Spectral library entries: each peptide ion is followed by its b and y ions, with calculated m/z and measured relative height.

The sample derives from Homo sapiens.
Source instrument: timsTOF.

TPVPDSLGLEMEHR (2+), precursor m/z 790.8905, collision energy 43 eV
199.108 49 b2
395.229 53 b4
441.220 35 y3
572.261 55 y4
597.288 35 b6
871.409 29 y7
880.477 21 b9
984.493 5 y8
1071.525 100 y9
1186.552 20 y10
1283.605 18 y11

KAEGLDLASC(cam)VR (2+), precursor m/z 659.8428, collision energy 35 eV
329.182 35 b3
434.218 47 y3
499.287 47 b5
521.250 51 y4
592.287 49 y5
614.314 16 b6
705.371 64 y6
727.398 67 b7
798.436 8 b8
820.398 39 y7
933.482 43 y8
990.504 56 y9
1119.546 44 y10
1144.567 100 b11
1190.583 39 y11

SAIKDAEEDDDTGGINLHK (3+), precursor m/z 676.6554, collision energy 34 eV
272.160 8 b3
284.172 38 y2
358.185 19 b7^2+
369.716 18 y7^2+
397.256 19 y3
420.240 25 y8^2+
477.754 8 y9^2+
511.299 22 y4
515.282 29 b5
535.267 32 y10^2+
537.733 27 b10^2+
586.320 26 b6
595.246 24 b11^2+
624.383 13 y5
645.770 12 b12^2+
657.302 19 y12^2+
674.281 17 b13^2+
681.404 30 y6
715.362 44 b7
721.823 19 y13^2+
738.426 100 y7
814.855 12 y15^2+
839.473 48 y8
844.405 27 b8
878.903 18 y16^2+
935.445 12 y17^2+
941.427 12 b18^2+
954.500 14 y9
959.432 17 b9
970.963 11 y18^2+
1069.527 11 y10
1074.459 32 b10
1184.554 9 y11
1189.485 39 b11
1313.597 4 y12